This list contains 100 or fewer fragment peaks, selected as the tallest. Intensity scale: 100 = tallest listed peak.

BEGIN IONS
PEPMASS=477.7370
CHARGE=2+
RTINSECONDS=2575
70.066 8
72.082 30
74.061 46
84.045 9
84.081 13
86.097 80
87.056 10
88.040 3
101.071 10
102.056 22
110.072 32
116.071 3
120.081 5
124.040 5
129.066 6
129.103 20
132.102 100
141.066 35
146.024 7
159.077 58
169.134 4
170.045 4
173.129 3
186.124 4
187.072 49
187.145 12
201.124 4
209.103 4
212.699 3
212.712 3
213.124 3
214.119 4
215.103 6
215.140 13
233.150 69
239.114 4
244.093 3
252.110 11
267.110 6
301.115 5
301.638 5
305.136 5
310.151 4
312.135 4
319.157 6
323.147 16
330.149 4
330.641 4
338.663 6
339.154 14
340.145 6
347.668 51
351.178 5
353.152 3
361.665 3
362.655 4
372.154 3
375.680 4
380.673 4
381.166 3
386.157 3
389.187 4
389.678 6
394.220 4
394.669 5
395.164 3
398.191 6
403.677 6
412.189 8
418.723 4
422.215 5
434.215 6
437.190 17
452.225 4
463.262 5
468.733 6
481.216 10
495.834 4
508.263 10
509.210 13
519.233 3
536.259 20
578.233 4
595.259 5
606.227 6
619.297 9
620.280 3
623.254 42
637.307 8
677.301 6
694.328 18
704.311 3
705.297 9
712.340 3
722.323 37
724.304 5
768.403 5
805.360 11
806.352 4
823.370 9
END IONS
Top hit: GENAHNVTL
ID confidence: firm
Modifications: none | Monoisotopic mass: 953.4567 Da | Error: +2.9 ppm | Share of listed intensity explained: 67% | Cleavages seen: 7 of 8 | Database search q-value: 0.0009 | Protein's organism: Homo sapiens | Observed mass: 953.459 Da | Residues whose order the peaks leave open: G1-E2
Peak annotations:
imm. V	72.08
imm. T	74.06
imm. E-H2O	84.05
imm. L/I	86.10
imm. N	87.06
imm. E	102.06
imm. H	110.07
y(1)	132.10
a(2)	159.08
internal VT-CO	173.13
internal NV-CO	186.12
b(2)	187.07
internal VT	201.12
internal AH	209.10
internal NV	214.12
y(2)-H2O	215.14
y(2)	233.15
internal EN	244.09
internal HN	252.11
b(3)	301.12
b(6) 2+	312.14
internal NAH	323.15
internal HNV	351.18
b(7)-NH3 2+	353.15
b(7) 2+	361.67
b(4)	372.15
b(8)-NH3 2+	403.68
b(8) 2+	412.19
internal AHNV	422.22
internal NAHN	437.19
internal HNVT	452.23
precursor-H2O 2+	468.73
a(5)	481.22
b(5)	509.21
a(6)	595.26
b(6)-NH3	606.23
b(6)	623.25
a(7)	694.33
b(7)-H2O	704.31
b(7)-NH3	705.30
b(7)	722.32
y(7)	768.40
b(8)-H2O	805.36
b(8)-NH3	806.35
b(8)	823.37

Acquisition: Organism: Homo sapiens. Sample details: strain: HAP1; material: cultured cells; extract: HLA class I immunopeptides (W6/32 immunoprecipitation). Protease treatment was omitted before the peptides were measured. Instrument used: Q Exactive HF. Fragmentation used: HCD.